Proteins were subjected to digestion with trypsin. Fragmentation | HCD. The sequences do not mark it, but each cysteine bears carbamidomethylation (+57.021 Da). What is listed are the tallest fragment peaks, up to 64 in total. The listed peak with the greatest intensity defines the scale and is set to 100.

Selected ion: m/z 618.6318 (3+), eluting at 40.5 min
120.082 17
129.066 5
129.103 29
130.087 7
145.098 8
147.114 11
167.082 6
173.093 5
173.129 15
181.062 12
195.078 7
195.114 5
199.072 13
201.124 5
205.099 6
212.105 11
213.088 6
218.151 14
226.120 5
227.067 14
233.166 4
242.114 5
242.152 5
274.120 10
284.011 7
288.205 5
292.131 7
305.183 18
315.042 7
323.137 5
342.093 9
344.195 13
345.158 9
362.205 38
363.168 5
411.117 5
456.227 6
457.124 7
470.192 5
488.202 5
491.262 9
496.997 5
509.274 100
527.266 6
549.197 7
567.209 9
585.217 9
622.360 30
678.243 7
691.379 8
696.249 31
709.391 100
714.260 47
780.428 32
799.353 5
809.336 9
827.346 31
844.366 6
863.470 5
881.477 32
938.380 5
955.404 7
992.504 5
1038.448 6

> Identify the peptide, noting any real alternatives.
EDDDKELQTASIFGSAK
Est. probability: 99%

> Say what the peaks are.
147.114: y1
218.151: y2
305.183: y3
362.205: y4
509.274: y5
622.360: y6
709.391: y7
780.428: y8
881.477: y9
129.103: y1-H2O
130.087: y1-NH3
201.124: y2-NH3
344.195: y4-H2O
173.093: y4-NH3^2
491.262: y5-H2O
691.379: y7-H2O
863.470: y9-H2O
992.504: y10-NH3
227.067: b2-H2O
342.093: b3-H2O
457.124: b4-H2O
585.217: b5-H2O
714.260: b6-H2O
827.346: b7-H2O
955.404: b8-H2O
205.099: internal FG
242.152: internal LQ
274.120: internal FGS-H2O
292.131: internal FGS
363.168: internal FGSA
488.202: internal DDKE
120.082: imm F